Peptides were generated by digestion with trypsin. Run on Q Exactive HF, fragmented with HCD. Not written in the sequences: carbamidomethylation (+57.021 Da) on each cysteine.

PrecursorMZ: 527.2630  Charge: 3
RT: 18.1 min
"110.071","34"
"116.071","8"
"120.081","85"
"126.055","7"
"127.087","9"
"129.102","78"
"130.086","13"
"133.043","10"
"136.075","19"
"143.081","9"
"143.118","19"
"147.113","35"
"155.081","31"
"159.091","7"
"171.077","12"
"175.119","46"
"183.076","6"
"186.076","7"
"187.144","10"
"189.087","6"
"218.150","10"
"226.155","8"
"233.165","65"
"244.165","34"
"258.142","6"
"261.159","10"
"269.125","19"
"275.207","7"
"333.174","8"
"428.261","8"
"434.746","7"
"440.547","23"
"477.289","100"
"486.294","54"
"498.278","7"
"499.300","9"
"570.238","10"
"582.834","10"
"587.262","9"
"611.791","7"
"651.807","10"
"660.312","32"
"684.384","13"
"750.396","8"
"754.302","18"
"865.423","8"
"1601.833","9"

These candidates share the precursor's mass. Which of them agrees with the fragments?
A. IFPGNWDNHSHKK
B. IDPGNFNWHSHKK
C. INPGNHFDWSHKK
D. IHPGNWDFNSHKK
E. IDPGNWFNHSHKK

Choice A (IFPGNWDNHSHKK). Matches (b and y ions) = 8 for A, 3 for B, 3 for C, 3 for D and 4 for E.

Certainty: very high
Fragment ions: 110.071 H immonium; 120.081 F immonium; 129.102 y1-H2O; 130.086 y1-NH3; 147.113 y1; 159.091 W immonium; 233.165 a2; 261.159 b2; 269.125 int(PGN); 275.207 y2; 440.547 y11(3+); 499.300 y4; 611.791 y10(2+); 651.807 y11-NH3(2+); 660.312 y11(2+); 750.396 y6; 865.423 y7